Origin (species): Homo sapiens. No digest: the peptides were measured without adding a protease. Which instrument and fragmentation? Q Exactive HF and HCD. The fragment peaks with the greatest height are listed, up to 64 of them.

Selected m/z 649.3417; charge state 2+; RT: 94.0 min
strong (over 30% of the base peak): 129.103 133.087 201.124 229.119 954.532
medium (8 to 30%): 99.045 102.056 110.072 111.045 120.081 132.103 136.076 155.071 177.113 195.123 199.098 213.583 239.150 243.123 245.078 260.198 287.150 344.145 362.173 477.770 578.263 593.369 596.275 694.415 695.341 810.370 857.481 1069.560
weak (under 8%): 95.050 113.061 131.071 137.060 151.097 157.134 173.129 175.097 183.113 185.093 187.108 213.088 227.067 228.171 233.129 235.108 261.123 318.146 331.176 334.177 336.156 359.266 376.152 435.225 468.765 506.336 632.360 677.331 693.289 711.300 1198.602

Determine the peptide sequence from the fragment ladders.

For precursor m/z 649.3417 and charge 2+: neutral mass 1296.669 Da.

Take water plus a proton (19.018) as the start and read the y series from the C-terminus:
y1 132.103: +113.085 = L/I
y2 260.198: +128.095 = K
y3 359.266: +99.068 = V
y4 506.336: +147.070 = F
y5 593.369: +87.033 = S
y6 694.415: +101.046 = T
y7 857.481: +163.066 = Y
y8 954.532: +97.051 = P
y9 1069.560: +115.028 = D
y10 1198.602: +129.042 = E
Mass difference, last y ion to MH+: 99.07 = V

b ions: N-terminus first, starting mass one proton (1.007):
b2 229.119: +228.112 = possibly D + L/I, or E + V, or M + P
b3 344.145: +115.026 = D

The peptide that matches is VEDPYTSFVKL, with a calculated mass of 1296.660 Da. The ladders do not distinguish L from I.

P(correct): 99%
Marked peaks:
ion	m/z
y1	132.10
y2	260.20
y3	359.27
y4	506.34
y5	593.37
y6	694.42
y7	857.48
y8	954.53
y8^2	477.77
y9	1069.56
y10	1198.60
b2	229.12
b3	344.15
y8-18^2	468.77
a2	201.12
int(DP-28)	185.09
int(DP)	213.09
int(ED-18)	227.07
int(VK)	228.17
int(PY-28)	233.13
int(SF)	235.11
int(ED)	245.08
int(PY)	261.12
int(TSF-18)	318.15
int(SFV)	334.18
int(TSF)	336.16
int(PYT)	362.17
int(DPY)	376.15
int(TSFV)	435.23
int(PYTSF)	596.28
int(PYTSFV)	695.34
imm E	102.06
imm F	120.08
imm Y	136.08